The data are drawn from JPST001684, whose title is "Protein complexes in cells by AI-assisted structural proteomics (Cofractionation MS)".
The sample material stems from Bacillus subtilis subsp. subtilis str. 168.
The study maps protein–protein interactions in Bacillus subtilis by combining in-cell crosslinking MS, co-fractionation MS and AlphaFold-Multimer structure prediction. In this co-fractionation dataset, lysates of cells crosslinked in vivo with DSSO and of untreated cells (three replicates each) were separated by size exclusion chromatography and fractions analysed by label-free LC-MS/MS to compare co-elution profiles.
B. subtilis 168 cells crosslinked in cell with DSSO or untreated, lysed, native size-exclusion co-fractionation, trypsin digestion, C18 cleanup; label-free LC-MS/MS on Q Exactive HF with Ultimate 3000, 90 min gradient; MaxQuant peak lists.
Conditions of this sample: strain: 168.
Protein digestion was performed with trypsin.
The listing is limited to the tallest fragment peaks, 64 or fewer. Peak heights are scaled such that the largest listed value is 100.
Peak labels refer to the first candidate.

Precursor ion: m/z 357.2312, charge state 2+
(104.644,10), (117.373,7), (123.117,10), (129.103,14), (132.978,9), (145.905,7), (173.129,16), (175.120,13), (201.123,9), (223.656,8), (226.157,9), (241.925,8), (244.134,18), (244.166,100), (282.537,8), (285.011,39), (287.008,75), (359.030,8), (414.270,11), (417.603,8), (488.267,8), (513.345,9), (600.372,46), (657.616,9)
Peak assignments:
244.17,y2
414.27,y4
513.35,y5
600.37,y6
201.12,b2
129.10,y1-18
226.16,y2-18
173.13,a2
244.13,SVG internal
Proposed peptides:
1) ISVGLPK, high, 95%
Bonds covered: 4 of 6
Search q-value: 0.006
From protein: RNA polymerase sigma-D factor (sigD, P10726)
Position in protein: 42-48
Taxon: Bacillus subtilis
Precursor neutral mass: 712.448 Da